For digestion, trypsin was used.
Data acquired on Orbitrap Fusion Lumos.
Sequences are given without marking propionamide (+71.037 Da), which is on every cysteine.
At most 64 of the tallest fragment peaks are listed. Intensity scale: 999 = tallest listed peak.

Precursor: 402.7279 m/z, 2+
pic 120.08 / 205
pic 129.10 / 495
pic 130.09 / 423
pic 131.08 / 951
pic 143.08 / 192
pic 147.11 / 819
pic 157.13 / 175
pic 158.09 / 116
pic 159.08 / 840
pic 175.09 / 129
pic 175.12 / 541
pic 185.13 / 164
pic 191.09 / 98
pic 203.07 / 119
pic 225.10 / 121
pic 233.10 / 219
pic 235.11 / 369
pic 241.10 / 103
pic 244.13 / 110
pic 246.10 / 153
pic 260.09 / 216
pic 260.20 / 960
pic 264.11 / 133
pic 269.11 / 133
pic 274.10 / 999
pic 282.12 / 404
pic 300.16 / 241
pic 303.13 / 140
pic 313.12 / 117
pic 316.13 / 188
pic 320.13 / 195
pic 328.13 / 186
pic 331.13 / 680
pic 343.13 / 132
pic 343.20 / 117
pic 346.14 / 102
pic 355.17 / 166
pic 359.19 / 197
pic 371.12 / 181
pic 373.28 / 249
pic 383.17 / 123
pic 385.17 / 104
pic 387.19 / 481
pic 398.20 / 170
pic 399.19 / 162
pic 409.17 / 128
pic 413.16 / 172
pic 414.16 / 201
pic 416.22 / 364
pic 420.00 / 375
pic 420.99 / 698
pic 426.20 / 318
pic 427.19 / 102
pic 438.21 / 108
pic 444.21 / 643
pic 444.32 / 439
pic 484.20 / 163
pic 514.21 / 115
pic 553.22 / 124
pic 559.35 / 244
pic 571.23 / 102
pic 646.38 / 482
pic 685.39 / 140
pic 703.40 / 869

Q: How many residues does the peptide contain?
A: Its length is 8 residues.

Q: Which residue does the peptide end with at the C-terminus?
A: Lysine, i.e. K.

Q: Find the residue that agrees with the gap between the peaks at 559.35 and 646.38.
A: The gap equals 87.03 and corresponds to serine (S), which has a residue mass of 87.03.

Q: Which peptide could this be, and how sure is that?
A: TGSDALIK
Estimated probability: 99%

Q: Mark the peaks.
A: 147.11 is y1 +K | 260.20 is y2 +I | 373.28 is y3 +L | 444.32 is y4 +A | 559.35 is y5 +D | 646.38 is y6 +S | 703.40 is y7 +G | 159.08 is b2 +TG | 129.10 is y1-H2O | 130.09 is y1-NH3 | 685.39 is y7-H2O | 343.20 is y7-H2O(2+) | 343.13 is b4-H2O | 414.16 is b5-H2O | 131.08 is a2 | 260.09 is internal-GSD | 274.10 is internal-SDA | 300.16 is internal-DAL | 331.13 is internal-GSDA | 387.19 is internal-SDAL

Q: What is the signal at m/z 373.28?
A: m/z 373.28 is labelled y3, which refers to the last 3 residues (LIK), charge 1+.